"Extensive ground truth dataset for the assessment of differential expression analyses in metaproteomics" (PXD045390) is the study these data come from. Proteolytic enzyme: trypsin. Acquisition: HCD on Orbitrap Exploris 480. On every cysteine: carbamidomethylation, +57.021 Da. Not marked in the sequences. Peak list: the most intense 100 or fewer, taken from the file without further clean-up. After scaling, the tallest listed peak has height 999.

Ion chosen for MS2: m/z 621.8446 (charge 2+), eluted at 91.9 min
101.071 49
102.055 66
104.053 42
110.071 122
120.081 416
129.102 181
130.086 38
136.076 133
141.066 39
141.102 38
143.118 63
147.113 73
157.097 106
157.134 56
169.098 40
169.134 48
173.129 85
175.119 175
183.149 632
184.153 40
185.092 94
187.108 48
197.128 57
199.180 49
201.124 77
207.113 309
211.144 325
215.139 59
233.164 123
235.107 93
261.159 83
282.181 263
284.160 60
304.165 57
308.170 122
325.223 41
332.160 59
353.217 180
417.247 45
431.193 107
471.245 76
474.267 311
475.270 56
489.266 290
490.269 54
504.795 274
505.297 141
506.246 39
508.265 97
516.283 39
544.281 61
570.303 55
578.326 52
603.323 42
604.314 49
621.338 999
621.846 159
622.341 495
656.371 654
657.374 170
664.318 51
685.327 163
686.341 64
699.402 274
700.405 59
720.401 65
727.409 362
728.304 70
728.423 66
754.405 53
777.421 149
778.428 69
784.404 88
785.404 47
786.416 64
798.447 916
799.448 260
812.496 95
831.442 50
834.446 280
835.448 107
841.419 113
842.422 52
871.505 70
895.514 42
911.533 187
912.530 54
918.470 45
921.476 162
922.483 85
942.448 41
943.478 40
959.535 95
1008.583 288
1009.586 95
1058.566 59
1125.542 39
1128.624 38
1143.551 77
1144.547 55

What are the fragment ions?
| m/z | ion |
|---|---|
| 175.119 | y1+ +R |
| 304.165 | y2+ +E |
| 656.371 | y6+ |
| 727.409 | y7+ +A |
| 798.447 | y8+ +A |
| 911.533 | y9+ +I |
| 1008.583 | y10+ +P |
| 504.795 | y10++ |
| 578.326 | y11++ +F |
| 235.107 | b2+ +SF |
| 332.160 | b3+ +P |
| 516.283 | b5+ +IA |
| 207.113 | a2+ |
| 621.846 | precursor++ |
| 282.181 | internal PIA |
| 353.217 | internal PIAA |
| 102.055 | imm E |
| 120.081 | imm F |
| 505.297 | y10++ isotope |
| 657.374 | y6+ isotope |
| 799.448 | y8+ isotope |
| 912.530 | y9+ isotope |
| 1009.586 | y10+ isotope |

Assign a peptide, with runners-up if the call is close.
1. SFPIAAPALAER: 99%
Probably mixed in: GIHYVDVGTSGGVFGLER, charge 3, m/z 621.65; its peaks: b3+ 308.170, y3+ 417.247, y4+ 474.267, b5+ 570.303, y5+ 621.338, b6+ 685.327, y6+ 720.401, y7+ 777.421, y8+ 834.446, b8+ 841.419, y9+ 921.476